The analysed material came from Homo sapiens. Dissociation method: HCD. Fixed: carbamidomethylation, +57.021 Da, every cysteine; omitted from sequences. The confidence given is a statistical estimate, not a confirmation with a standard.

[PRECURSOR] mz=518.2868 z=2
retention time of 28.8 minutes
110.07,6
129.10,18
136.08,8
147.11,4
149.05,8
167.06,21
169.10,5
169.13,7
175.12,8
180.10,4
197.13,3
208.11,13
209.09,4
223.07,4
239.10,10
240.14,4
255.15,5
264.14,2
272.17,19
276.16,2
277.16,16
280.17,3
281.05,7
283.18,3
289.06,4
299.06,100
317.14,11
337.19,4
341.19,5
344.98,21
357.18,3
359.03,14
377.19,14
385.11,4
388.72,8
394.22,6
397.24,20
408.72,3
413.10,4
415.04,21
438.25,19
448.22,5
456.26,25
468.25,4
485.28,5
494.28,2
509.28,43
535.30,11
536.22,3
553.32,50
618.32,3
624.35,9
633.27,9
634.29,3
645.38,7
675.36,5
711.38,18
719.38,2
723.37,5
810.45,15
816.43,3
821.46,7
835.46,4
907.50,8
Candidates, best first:
1. QPVSAPPSPR (99%)
Chemical formula: C45H74N14O14; Calculated monoisotopic mass: 1034.5509 Da; Mass error: +7.9 ppm; Matched intensity: 39%; Backbone bonds with an ion: 8 of 9; Protein match: Coiled-coil domain-containing protein 6 (CCDC6, Q16204); Organism: Homo sapiens
Interpreted peaks: 553.32 (y5), 509.28 (precursor-H2O^2), 456.26 (y4), 438.25 (y4-H2O), 272.17 (y2), 711.38 (y7), 277.16 (y5^2), 810.45 (y8), 208.11 (b2-H2O), 535.30 (y5-H2O), 624.35 (y6), 175.12 (y1), 907.50 (y9), 255.15 (y2-NH3), 341.19 (y3-H2O), 209.09 (b2-NH3)